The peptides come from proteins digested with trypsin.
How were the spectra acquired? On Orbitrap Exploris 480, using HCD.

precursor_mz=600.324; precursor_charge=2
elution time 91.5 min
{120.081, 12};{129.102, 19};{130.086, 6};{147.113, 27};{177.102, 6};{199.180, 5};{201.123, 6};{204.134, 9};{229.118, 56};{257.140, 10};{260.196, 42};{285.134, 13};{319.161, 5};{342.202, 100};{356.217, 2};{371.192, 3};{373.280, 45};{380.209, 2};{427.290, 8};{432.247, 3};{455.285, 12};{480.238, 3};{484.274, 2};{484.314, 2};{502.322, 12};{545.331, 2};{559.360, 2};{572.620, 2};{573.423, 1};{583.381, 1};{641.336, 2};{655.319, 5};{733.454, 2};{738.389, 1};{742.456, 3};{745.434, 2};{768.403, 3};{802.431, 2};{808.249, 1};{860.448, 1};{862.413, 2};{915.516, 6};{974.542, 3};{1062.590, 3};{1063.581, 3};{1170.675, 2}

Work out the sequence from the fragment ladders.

The precursor sits at m/z 600.324 with charge 2+, so the neutral mass is 1198.633 Da.

Take water plus a proton (19.018) as the start and read the y series from the C-terminus:
y1 147.113: +128.095 = K
y2 204.134: +57.021 = G
y3 319.161: +115.027 = D
y4 432.247: +113.086 = L/I
y5 545.331: +113.084 = L/I
y7 802.431: +257.100 = a gap (could be A + W, or E + Q, in either order)
y8 915.516: +113.085 = L/I
y9 1062.590: +147.074 = F
Gap between the last y ion and the whole peptide (MH+): 137.05 = H

The b series is read from the N-terminus and starts from a proton (1.007):
b2 285.134: +284.127 = a gap (could be F + H, in either order)
b(n) 655.319: +370.185 = an open gap
b(n) 768.403: +113.084 = L/I

Together the steps give HFL<257.100>LLDGK, with each open stretch written as its mass. Leu and Ile weigh the same, so both are written L.

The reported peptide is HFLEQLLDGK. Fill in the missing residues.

257.100 = EQ (calculated 257.101)
The whole peptide comes to 1198.635 Da, against 1198.633 measured.

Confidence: confident, 99%
Ions assigned: 120.081 (Imm-F); 129.102 (y(1)-H2O); 130.086 (y(1)-NH3); 147.113 (y(1)); 204.134 (y(2)); 257.140 (a(2)); 285.134 (b(2)); 319.161 (y(3)); 342.202 (LLD internal); 371.192 (LEQ internal); 380.209 (b(3)-H2O); 432.247 (y(4)); 484.274 (LEQL internal); 545.331 (y(5)); 655.319 (b(5)); 768.403 (b(6)); 802.431 (y(7)); 915.516 (y(8)); 1062.590 (y(9))